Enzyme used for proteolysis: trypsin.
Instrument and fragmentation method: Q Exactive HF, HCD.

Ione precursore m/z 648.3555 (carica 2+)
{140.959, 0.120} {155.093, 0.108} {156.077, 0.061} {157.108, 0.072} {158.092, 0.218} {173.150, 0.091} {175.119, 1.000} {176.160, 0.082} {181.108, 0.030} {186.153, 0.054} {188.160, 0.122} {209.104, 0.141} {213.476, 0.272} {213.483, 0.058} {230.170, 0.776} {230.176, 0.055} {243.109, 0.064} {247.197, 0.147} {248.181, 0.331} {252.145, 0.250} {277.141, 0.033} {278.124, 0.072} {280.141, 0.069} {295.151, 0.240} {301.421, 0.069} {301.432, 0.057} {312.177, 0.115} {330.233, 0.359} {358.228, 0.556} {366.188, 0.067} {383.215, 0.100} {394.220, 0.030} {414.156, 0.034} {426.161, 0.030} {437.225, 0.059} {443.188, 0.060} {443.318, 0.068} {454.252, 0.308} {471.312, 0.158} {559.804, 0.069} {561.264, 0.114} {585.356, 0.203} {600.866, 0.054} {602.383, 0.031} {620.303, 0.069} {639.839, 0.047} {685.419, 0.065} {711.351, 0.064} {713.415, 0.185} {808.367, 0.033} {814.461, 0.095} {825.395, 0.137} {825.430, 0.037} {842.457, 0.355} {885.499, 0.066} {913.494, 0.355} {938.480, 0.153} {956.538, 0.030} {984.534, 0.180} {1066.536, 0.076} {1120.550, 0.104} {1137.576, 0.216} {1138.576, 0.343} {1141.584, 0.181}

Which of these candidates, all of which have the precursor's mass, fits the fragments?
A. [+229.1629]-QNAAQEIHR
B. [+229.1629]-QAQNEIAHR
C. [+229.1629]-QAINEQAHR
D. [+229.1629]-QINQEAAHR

(D)
Matching b and y ions: 5 for A, 7 for B, 7 for C and 14 for D.

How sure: 99%
Identified fragments: [(175.119, "y1"), (230.170, "tag ion"), (358.228, "b1"), (330.233, "a1"), (913.494, "b6"), (842.457, "b5"), (454.252, "y4"), (295.151, "y2-NH3"), (158.092, "y1-NH3"), (585.356, "b3"), (713.415, "b4"), (984.534, "b7"), (471.312, "b2"), (938.480, "y8"), (209.104, "internal AH"), (825.395, "y7"), (312.177, "y2"), (383.215, "y3"), (814.461, "a5"), (157.108, "y1-H2O"), (280.141, "internal AAH"), (443.318, "a2"), (366.188, "y3-NH3"), (885.499, "a6"), (685.419, "a4"), (711.351, "y6"), (243.109, "internal NQ"), (443.188, "internal NQEA"), (437.225, "y4-NH3"), (639.839, "parent-NH3²⁺"), (825.430, "b5-NH3"), (808.367, "y7-NH3"), (956.538, "a7"), (181.108, "internal AH-CO")]